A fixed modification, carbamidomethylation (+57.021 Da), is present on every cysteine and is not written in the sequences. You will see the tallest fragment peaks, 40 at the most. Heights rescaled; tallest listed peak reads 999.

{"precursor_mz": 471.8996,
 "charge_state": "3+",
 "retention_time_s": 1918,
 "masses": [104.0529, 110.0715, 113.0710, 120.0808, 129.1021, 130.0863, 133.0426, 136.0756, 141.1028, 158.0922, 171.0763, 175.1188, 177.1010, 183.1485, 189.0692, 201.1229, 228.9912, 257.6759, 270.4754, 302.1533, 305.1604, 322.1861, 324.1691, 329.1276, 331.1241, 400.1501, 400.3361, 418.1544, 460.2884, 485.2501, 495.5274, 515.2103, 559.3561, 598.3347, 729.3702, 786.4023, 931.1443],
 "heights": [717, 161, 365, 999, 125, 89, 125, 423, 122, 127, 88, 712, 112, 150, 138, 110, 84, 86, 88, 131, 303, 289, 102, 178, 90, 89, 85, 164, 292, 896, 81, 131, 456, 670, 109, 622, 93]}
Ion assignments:
| m/z | ion |
|---|---|
| 175.1188 | y1 |
| 322.1861 | y2 |
| 485.2501 | y3 |
| 598.3347 | y4 |
| 729.3702 | y5 |
| 786.4023 | y6 |
| 331.1241 | b3 |
| 418.1544 | b4 |
| 515.2103 | b5 |
| 158.0922 | y1-NH3 |
| 305.1604 | y2-NH3 |
| 400.1501 | b4-H2O |
| 189.0692 | int GM |
| 302.1533 | int IGM |
| 104.0529 | immonium M |
| 120.0808 | immonium F |
| 136.0756 | immonium Y |
Candidates:
  TDNSPIGMLYFR: very high
Molecular formula: C63H96N16O19S
Error: +0.8 ppm
Backbone bonds with an ion: 9 of 11
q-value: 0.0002
Species: Helicobacter pylori
Neutral mass: 1412.677 Da
Order not shown by the fragments: T1-N3

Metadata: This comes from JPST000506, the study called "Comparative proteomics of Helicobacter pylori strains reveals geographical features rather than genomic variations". The sample: organism: Helicobacter pylori. Digestion: trypsin.